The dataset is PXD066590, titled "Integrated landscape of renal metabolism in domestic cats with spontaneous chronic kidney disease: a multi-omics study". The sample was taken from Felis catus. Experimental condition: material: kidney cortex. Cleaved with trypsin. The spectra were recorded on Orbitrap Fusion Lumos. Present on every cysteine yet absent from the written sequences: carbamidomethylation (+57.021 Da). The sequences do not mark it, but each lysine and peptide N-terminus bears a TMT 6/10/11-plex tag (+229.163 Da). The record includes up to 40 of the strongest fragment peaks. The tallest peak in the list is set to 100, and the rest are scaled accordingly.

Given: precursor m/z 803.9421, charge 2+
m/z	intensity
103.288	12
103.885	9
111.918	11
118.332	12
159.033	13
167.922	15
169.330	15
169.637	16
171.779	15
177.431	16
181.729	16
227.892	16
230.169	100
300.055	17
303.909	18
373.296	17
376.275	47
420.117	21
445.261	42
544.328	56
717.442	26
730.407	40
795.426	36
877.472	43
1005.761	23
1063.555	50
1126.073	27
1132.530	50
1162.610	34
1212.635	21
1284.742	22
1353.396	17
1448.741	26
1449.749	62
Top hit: GSAVWCQNVK 0.99
Elemental formula: C65[13C]8H117N17[15N]2O19S | Mass error: -0.4 ppm | Matched intensity: 54% | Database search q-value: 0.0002 | Organism: Felis catus | Neutral mass: 1605.870 Da
Labelled peaks: y1 at 376.275, y4 at 717.442, y5 at 877.472, y6 at 1063.555, y7 at 1162.610, b3 at 445.261, b4 at 544.328, b5 at 730.407, b8 at 1132.530, p-NH3++ at 795.426, cleaved tag at 230.169